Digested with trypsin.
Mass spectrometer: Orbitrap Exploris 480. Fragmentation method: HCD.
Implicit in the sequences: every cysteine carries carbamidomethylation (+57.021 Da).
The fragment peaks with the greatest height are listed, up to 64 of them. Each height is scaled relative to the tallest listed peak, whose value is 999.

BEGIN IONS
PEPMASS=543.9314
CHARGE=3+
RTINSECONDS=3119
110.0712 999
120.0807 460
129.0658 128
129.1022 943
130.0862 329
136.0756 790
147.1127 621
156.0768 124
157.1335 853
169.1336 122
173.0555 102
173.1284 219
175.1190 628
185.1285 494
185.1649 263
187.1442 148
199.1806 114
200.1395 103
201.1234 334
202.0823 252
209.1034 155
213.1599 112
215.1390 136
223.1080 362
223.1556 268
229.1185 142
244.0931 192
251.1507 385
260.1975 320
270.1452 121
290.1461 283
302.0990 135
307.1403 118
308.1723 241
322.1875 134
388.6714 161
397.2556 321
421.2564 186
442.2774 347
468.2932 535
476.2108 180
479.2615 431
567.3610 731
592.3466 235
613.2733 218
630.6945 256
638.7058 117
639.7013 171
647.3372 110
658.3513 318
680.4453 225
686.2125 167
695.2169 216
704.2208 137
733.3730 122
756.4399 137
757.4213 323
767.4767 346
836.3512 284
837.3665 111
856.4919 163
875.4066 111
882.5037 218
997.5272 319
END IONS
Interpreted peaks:
Imm-H 110.0712
y1-H2O 129.1022
y1-NH3 130.0862
y1 147.1127
a2 157.1335
b2 185.1285
internal AGD 244.0931
y2 260.1975
internal GDE 302.0990
internal VAH 308.1723
internal AHI 322.1875
y3 397.2556
internal IVAH 421.2564
y4 468.2932
y5 567.3610
y6 680.4453
y7 767.4767
y8 882.5037
y9 997.5272
Candidates, best first:
* IAGDEM[Oxidation]DDSIVAHIK [very strong, 99%]
Mods: oxidation on M6
Chemical formula: C68H112N18O26S
Precursor error: +0.5 ppm
Explained intensity: 44%
Cleavages seen: 10 of 14
Residues the ladder does not order: I1-A2, G3-M6